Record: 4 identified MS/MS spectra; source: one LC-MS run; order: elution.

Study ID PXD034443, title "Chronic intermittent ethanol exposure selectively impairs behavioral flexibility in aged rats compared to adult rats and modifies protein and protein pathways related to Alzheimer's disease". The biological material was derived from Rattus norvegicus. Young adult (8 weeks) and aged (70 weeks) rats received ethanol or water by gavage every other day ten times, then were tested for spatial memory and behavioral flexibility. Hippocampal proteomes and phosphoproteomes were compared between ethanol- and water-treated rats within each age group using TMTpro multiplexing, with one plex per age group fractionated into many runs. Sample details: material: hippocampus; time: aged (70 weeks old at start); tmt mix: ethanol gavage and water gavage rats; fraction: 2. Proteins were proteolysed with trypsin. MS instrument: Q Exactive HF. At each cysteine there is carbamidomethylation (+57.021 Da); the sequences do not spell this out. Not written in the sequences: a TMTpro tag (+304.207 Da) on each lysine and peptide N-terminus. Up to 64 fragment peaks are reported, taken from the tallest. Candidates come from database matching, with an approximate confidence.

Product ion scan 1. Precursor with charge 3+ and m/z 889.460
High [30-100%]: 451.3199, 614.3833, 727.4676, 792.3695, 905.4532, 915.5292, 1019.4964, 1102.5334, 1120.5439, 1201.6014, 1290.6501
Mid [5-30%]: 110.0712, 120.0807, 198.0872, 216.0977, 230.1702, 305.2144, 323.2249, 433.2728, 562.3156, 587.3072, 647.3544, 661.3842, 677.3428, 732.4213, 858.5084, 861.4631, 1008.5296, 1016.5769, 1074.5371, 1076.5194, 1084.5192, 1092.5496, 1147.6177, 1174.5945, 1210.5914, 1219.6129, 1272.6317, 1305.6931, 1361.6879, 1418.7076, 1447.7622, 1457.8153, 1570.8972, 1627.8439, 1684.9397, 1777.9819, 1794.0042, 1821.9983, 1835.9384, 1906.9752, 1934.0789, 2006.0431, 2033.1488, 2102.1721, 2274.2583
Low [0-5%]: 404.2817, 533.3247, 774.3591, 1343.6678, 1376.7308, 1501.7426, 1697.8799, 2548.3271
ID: GAEDDLNTVAAGTMTGMLYK (99%)
Intensity explained: 74%; Residues whose order the peaks leave open: G1-A2
Interpreted peaks: 198.0872 (int NT-H2O), 216.0977 (int NT), 305.2144 (whole tag), 433.2728 (b2), 451.3199 (y1), 562.3156 (b3), 614.3833 (y2), 677.3428 (b4), 727.4676 (y3), 774.3591 (b5-H2O), 792.3695 (b5), 858.5084 (y4), 905.4532 (b6), 915.5292 (y5), 1016.5769 (y6), 1019.4964 (b7), 1092.5496 (a8), 1102.5334 (b8-H2O), 1120.5439 (b8), 1147.6177 (y7), 1201.6014 (b9-H2O), 1219.6129 (b9), 1272.6317 (b10-H2O), 1290.6501 (b10), 1305.6931 (y9), 1343.6678 (b11-H2O), 1361.6879 (b11), 1376.7308 (y10), 1418.7076 (b12), 1447.7622 (y11), 1501.7426 (b13-H2O)

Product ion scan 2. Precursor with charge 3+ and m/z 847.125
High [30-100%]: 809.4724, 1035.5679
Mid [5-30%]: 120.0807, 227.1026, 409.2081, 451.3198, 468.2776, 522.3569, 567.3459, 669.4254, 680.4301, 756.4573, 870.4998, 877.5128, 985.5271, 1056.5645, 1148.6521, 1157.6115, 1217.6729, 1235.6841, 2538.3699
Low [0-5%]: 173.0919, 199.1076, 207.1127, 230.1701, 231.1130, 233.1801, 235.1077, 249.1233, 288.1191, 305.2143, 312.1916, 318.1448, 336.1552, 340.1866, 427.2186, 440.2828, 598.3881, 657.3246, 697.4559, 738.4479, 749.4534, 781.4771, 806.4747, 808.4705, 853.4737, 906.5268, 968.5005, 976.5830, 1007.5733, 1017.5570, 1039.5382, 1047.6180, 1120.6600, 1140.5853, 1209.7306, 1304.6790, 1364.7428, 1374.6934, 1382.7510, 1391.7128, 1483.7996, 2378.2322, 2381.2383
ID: YVLEPEISFTADNSFAK (99%)
Intensity explained: 88%; Residues whose order the peaks leave open: none
Interpreted peaks: 120.0807 (imm F), 173.0919 (int TA), 199.1076 (int EP-CO), 207.1127 (int SF-CO), 227.1026 (int EP), 231.1130 (int FT-H2O), 235.1077 (int SF), 249.1233 (int FT), 288.1191 (int TAD), 305.2143 (whole tag), 318.1448 (int SFT-H2O), 336.1552 (int SFT), 340.1866 (int LEP), 427.2186 (int PEIS), 440.2828 (a1), 451.3198 (y1), 468.2776 (b1), 522.3569 (y2), 567.3459 (b2), 669.4254 (y3), 680.4301 (b3), 738.4479 (y4-H2O), 756.4573 (y4), 781.4771 (a4), 809.4724 (b4), 853.4737 (y5-NH3), 870.4998 (y5), 906.5268 (b5), 968.5005 (y6-NH3), 985.5271 (y6), 1007.5733 (a6), 1017.5570 (b6-H2O), 1035.5679 (b6), 1039.5382 (y7-NH3), 1056.5645 (y7), 1120.6600 (a7), 1140.5853 (y8-NH3), 1148.6521 (b7), 1157.6115 (y8), 1217.6729 (b8-H2O), 1235.6841 (b8), 1304.6790 (y9), 1364.7428 (b9-H2O), 1374.6934 (y10-NH3), 1382.7510 (b9), 1391.7128 (y10), 1483.7996 (b10)

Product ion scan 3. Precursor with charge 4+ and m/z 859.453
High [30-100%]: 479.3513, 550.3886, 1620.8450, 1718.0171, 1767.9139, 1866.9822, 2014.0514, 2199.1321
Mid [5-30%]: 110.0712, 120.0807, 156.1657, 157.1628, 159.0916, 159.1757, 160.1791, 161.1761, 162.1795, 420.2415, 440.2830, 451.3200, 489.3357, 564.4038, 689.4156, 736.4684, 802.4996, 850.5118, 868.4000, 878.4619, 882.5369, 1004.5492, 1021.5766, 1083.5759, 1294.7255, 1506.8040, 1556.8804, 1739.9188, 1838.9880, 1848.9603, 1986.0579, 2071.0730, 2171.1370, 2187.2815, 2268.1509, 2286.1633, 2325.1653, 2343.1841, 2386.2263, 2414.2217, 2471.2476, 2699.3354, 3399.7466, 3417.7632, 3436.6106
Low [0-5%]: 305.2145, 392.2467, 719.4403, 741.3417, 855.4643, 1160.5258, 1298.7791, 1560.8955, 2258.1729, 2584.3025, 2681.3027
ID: SGPFGQLFRPDNFIFGQTGAGNNWAK (90%)
Intensity explained: 24%; Protein: Tubulin beta chain (Tubb6, A6IXU7); Protein positions: 78-103; Residues whose order the peaks leave open: G2-Q6, L7-R9, P10-D11, I14-A25
Interpreted peaks: 120.0807 (imm F), 159.0916 (imm W), 305.2145 (whole tag), 392.2467 (b1), 451.3200 (y1), 878.4619 (b6), 1294.7255 (b9), 1506.8040 (b11), 1620.8450 (b12), 1739.9188 (a13), 1767.9139 (b13)

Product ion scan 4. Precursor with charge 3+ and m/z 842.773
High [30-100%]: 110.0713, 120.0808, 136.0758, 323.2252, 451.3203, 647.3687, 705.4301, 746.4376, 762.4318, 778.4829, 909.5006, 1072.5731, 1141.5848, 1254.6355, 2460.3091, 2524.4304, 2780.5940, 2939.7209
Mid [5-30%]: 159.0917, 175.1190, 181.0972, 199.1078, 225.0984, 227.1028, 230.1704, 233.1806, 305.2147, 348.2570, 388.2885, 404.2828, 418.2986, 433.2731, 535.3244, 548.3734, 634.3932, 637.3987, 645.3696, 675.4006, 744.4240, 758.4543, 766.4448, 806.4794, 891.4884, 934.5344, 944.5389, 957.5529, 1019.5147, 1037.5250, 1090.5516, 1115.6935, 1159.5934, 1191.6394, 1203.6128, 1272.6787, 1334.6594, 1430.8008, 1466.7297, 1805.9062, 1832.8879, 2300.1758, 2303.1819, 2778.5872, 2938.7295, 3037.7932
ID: QELSFYSIPEFDEWK (99%)
Intensity explained: 34%; Residues whose order the peaks leave open: E2-L3, P9-D12
Interpreted peaks: 120.0808 (imm F), 136.0758 (imm Y), 159.0917 (imm W), 305.2147 (whole tag), 433.2731 (b1), 451.3203 (y1), 637.3987 (y2), 675.4006 (b3), 744.4240 (b4-H2O), 762.4318 (b4), 766.4448 (y3), 891.4884 (b5-H2O), 909.5006 (b5), 1072.5731 (b6), 1141.5848 (b7-H2O), 1159.5934 (b7), 1254.6355 (y7), 1272.6787 (b8)